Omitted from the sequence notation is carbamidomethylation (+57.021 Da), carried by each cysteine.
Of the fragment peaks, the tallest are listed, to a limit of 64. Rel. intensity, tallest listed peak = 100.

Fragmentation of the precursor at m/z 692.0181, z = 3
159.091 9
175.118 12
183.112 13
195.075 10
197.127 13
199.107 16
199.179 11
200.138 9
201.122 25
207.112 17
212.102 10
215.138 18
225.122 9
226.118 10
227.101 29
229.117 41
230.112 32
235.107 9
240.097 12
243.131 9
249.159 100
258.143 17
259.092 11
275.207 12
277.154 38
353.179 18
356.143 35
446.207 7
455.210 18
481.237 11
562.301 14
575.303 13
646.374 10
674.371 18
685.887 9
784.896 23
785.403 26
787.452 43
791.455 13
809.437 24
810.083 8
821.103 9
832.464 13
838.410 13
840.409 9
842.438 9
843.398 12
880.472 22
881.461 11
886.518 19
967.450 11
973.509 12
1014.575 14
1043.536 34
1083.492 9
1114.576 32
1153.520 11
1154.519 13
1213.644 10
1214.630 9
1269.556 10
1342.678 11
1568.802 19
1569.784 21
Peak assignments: {"y2": 275.207, "y5": 646.374, "y6": 809.437, "y7": 880.472, "y8": 1043.536, "y9": 1114.576, "y10": 1213.644, "y11": 1342.678, "y13(2+)": 784.896, "b2": 277.154, "y14-NH3(2+)": 840.409, "a2": 249.159, "internal-PEE": 356.143, "internal-PEEV": 455.210, "y13(2+)+i": 785.403}
Proposed sequence: LYTQPEEVAYAYEELKK (prob. 0.99)
Formula: C96H144N20O31
Calculated monoisotopic mass: 2073.0306 Da
Intensity explained: 36%
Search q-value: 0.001
Observed mass: 2073.032 Da

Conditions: The proteins underwent trypsin digestion. Tandem mass spectra were obtained on Q Exactive.